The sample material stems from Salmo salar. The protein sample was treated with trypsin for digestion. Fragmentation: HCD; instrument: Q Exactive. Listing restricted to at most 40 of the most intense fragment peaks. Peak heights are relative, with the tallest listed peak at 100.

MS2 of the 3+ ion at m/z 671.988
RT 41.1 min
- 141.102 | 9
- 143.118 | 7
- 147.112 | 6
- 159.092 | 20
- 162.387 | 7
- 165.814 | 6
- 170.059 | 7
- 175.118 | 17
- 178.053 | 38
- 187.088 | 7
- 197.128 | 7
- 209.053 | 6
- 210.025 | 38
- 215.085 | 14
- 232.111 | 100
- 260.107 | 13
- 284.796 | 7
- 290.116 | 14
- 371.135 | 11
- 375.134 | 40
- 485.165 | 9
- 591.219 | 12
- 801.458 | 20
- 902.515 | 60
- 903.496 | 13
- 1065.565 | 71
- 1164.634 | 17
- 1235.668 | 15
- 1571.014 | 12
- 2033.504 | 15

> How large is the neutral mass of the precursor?
Applying (m/z − 1.00728) × 3 yields 2012.942 Da.

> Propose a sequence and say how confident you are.
C(+57.02)VDWSMAVYTQGAEKLR (prob. 99%)

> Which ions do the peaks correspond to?
159.092 immonium W, 175.118 y(1), 232.111 a(2), 260.107 b(2), 290.116 int SMA, 375.134 b(3), 801.458 y(7), 902.515 y(8), 1065.565 y(9), 1164.634 y(10), 1235.668 y(11)

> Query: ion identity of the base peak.
m/z 232.111 is a(2): the first 2 residues (CV), charge 1+, minus CO.

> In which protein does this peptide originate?
Staphylococcal nuclease domain-containing protein (LOC100380729, A0ABM3F4D5), residues 344 to 360 (shared; other genes: 2).